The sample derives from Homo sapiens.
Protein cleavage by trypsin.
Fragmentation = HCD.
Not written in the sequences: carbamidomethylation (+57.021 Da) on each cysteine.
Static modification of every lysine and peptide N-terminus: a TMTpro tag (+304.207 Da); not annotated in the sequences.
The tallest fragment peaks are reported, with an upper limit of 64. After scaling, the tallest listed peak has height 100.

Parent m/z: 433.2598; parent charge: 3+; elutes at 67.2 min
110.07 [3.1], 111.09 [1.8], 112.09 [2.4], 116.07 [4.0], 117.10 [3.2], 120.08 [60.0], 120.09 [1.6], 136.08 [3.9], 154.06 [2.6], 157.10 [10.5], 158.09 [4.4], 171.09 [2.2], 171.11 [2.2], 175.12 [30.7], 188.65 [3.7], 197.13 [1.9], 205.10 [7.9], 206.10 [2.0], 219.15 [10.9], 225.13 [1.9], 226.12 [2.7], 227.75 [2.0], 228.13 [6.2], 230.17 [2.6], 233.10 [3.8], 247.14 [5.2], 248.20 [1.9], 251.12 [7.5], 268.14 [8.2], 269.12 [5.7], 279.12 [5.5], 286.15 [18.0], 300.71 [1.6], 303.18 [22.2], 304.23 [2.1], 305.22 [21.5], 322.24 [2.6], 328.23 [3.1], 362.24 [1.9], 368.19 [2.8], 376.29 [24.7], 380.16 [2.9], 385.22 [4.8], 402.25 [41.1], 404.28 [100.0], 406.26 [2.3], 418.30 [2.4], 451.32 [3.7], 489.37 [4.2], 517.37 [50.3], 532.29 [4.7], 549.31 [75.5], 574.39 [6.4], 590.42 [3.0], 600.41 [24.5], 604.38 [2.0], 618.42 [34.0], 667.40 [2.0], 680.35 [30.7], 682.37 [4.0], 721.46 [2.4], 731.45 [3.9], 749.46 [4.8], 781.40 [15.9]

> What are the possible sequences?
* VITMFVQR 99%

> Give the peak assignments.
112.09 = R-NH3 immonium, 120.08 = F immonium, 158.09 = y1-NH3, 175.12 = y1, 205.10 = int(TM-CO), 219.15 = int(FV-CO), 228.13 = int(VQ), 233.10 = int(TM), 247.14 = int(FV), 251.12 = int(MF-CO), 279.12 = int(MF), 286.15 = y2-NH3, 303.18 = y2, 305.22 = cleaved tag, 376.29 = a1, 380.16 = int(TMF), 385.22 = y3-NH3, 402.25 = y3, 404.28 = b1, 489.37 = a2, 517.37 = b2, 532.29 = y4-NH3, 549.31 = y4, 590.42 = a3, 600.41 = b3-H2O, 618.42 = b3, 680.35 = y5, 721.46 = a4, 731.45 = b4-H2O, 749.46 = b4, 781.40 = y6

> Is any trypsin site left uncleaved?
Missed sites: 0.